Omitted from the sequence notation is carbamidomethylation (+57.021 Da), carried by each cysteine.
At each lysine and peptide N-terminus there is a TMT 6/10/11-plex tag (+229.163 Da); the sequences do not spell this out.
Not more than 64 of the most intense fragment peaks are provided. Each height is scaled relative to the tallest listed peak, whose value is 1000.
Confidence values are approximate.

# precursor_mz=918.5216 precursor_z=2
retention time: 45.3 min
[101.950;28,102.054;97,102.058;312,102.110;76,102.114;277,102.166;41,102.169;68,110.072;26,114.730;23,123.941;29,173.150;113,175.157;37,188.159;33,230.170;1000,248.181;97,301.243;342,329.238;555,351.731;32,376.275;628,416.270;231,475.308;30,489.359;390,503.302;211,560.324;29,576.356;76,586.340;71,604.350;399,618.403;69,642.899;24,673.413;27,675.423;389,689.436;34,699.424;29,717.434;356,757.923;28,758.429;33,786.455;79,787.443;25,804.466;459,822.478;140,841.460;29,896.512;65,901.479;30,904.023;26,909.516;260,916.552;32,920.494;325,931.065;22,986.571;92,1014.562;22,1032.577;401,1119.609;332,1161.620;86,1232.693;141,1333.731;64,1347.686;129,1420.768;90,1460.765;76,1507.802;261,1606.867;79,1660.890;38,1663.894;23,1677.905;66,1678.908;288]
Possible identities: unidentified

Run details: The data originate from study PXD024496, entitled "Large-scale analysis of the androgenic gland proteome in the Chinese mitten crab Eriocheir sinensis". Sampled organism(s): Eriocheir sinensis. Androgenic glands ground in liquid nitrogen, sonicated in lysis buffer, proteins digested; peptides likely fractionated and analysed by LC-MS/MS on a Q Exactive HF. Experimental condition: material: androgenic gland. Cleavage enzyme: trypsin. Mass spectrometer Q Exactive HF, fragmentation HCD.